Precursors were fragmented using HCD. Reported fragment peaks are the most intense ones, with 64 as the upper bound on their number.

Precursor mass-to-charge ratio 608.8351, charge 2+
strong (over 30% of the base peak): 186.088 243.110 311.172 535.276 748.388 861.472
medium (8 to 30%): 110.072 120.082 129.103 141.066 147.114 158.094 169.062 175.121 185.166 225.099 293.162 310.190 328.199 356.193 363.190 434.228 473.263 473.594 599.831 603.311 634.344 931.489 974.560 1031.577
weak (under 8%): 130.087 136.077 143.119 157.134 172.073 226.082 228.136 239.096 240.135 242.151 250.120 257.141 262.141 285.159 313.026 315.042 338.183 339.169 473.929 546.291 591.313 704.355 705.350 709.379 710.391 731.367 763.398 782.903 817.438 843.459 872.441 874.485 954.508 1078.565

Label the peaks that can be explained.
- 861.47: y8
- 243.11: b3
- 748.39: y7
- 535.28: y5
- 186.09: b2
- 1031.58: y10
- 634.34: y6
- 434.23: y4
- 129.10: y1-H2O
- 363.19: y3
- 328.20: a4
- 225.10: b3-H2O
- 974.56: y9
- 147.11: y1
- 158.09: a2
- 169.06: b2-NH3
- 356.19: b4
- 599.83: precursor-H2O^2+
- 228.14: internal LN
- 130.09: y1-NH3
- 339.17: b4-NH3
- 262.14: y2
- 285.16: internal NGI
- 226.08: b3-NH3
- 172.07: internal NG
- 731.37: y7-NH3
- 843.46: y8-H2O
- 338.18: b4-H2O

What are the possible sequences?
ANGILNVTATDK
Confidence: 99%
Not ruled out: none

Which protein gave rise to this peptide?
Heat shock 70 kDa protein 1-like (HSPA1L, P34931), residues 484 to 495; number of other genes with the same peptide: 2.

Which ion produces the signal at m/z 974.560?
The m/z 974.560 peak is y9, meaning the last 9 residues (ILNVTATDK), charge 1+.

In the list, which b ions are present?
b2, b3 and b4.